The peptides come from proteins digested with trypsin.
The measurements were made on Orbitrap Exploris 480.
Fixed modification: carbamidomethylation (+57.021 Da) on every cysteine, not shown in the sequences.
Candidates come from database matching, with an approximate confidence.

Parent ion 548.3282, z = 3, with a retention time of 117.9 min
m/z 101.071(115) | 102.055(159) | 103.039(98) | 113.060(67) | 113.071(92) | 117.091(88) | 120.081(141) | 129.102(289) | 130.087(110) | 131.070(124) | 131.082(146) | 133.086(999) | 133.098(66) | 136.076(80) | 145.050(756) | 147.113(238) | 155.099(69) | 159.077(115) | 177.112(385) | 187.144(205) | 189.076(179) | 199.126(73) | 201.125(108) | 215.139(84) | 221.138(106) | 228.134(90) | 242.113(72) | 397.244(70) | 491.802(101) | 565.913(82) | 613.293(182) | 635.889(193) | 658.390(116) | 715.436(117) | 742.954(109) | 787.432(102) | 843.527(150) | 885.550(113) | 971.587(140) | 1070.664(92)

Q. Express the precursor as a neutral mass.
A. Multiplying (m/z − 1.00728) by 3 gives a neutral mass of 1641.963 Da.

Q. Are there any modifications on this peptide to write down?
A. No modifications to list.

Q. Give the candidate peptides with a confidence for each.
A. {"GTTLSLVQKDINLLK": "very high"}

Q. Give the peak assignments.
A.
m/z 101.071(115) immonium Q | 102.055(159) n/a | 103.039(98) n/a | 113.060(67) n/a | 113.071(92) n/a | 117.091(88) n/a | 120.081(141) n/a | 129.102(289) y1-H2O+ | 130.087(110) y1-NH3+ | 131.070(124) n/a | 131.082(146) a2+ | 133.086(999) n/a | 133.098(66) n/a | 136.076(80) n/a | 145.050(756) n/a | 147.113(238) y1+ | 155.099(69) n/a | 159.077(115) b2+ | 177.112(385) n/a | 187.144(205) y3++ | 189.076(179) n/a | 199.126(73) n/a | 201.125(108) n/a | 215.139(84) n/a | 221.138(106) n/a | 228.134(90) n/a | 242.113(72) b3-H2O+ | 397.244(70) n/a | 491.802(101) n/a | 565.913(82) n/a | 613.293(182) n/a | 635.889(193) y11++ | 658.390(116) n/a | 715.436(117) y6+ | 742.954(109) y13++ | 787.432(102) n/a | 843.527(150) y7+ | 885.550(113) n/a | 971.587(140) y8+ | 1070.664(92) y9+

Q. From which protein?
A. Single-stranded DNA-binding protein RIM1, mitochondrial (RIM1, P32445), residues 103 to 117.

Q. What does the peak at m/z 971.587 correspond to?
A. m/z 971.587 is identified as y8+, representing the last 8 residues (QKDINLLK), charge 1+.

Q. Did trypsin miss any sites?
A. It contains 1, located after K9.

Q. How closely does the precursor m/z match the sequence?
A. The theoretical value, m/z 548.3295, yields a relative error of -2.3 ppm.